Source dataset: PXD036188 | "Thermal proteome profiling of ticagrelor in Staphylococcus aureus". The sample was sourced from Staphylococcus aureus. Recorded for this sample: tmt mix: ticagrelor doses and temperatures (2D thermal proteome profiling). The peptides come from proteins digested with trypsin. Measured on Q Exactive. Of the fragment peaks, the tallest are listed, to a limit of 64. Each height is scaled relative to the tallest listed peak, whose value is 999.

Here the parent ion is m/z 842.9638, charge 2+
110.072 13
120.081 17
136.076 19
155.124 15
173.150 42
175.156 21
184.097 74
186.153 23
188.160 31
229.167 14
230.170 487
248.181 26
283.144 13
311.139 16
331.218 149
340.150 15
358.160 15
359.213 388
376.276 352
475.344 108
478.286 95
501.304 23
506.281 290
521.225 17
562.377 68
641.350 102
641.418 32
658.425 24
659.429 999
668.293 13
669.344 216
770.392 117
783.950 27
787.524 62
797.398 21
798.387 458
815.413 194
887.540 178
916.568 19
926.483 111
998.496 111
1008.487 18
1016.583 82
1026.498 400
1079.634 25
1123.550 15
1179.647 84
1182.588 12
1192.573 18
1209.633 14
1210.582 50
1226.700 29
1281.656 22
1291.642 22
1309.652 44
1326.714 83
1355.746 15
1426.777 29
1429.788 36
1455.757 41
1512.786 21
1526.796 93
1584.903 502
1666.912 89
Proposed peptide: (+229.16)-EFYEK(+100.02)PSVK(+229.16)
Probability: 90%
Mods: a TMT 6/10/11-plex tag on the N-terminus, succinylation on K5 and a TMT 6/10/11-plex tag on K9; Precursor error: +0.3 ppm; Intensity explained: 76%; Bonds covered: 8 of 8
Peak annotations:
immonium F 120.081
immonium Y 136.076
tag ion 230.170
int(FY-CO) 283.144
int(FY) 311.139
a1 331.218
int(EK(+100.02)-H2O) 340.150
int(EK(+100.02)) 358.160
b1 359.213
y1 376.276
y2 475.344
a2 478.286
b2 506.281
int(YEK(+100.02)) 521.225
y3 562.377
a3 641.350
y4-H2O 641.418
y4 659.429
int(FYEK(+100.02)) 668.293
b3 669.344
a4 770.392
b4 798.387
y5 887.540
a5 998.496
b5-H2O 1008.487
y6 1016.583
b5 1026.498
b6 1123.550
y7 1179.647
a7 1182.588
b7-H2O 1192.573
b7 1210.582
a8 1281.656
b8-H2O 1291.642
b8 1309.652
y8 1326.714